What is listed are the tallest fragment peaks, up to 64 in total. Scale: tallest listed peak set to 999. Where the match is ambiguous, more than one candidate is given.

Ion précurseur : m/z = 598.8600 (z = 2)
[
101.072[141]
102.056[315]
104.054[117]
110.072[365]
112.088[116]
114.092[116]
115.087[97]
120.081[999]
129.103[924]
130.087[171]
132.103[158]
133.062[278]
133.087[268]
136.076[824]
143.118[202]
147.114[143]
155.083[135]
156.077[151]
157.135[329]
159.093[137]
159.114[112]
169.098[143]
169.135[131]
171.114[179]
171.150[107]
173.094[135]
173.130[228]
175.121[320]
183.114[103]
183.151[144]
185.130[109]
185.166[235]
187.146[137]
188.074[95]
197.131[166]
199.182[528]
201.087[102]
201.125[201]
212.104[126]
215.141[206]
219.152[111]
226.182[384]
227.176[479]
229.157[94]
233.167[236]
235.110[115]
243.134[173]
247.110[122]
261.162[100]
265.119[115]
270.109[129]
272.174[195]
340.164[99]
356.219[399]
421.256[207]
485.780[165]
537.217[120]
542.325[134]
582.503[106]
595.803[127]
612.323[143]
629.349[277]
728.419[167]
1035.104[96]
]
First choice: LLELVGSGRPR 99%
Mods: none
Precursor error: +1.5 ppm
Explained peaks: a2 (199.182); b2 (227.176); b3 (356.219); y1 (175.121); imm(E) (102.056); y6 (629.349); y8++ (421.256); y2 (272.174); y7 (728.419); y9++ (485.780); y6-NH3 (612.323); y10++ (542.325); imm(R-NH3) (112.088)

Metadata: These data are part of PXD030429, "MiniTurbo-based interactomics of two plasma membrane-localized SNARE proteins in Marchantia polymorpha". Sample species: Marchantia polymorpha. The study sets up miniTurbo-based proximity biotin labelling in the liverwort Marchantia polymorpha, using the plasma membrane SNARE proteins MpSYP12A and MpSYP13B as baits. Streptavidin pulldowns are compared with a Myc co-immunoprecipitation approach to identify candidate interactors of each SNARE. The protease used was trypsin. Setup: Q Exactive, HCD.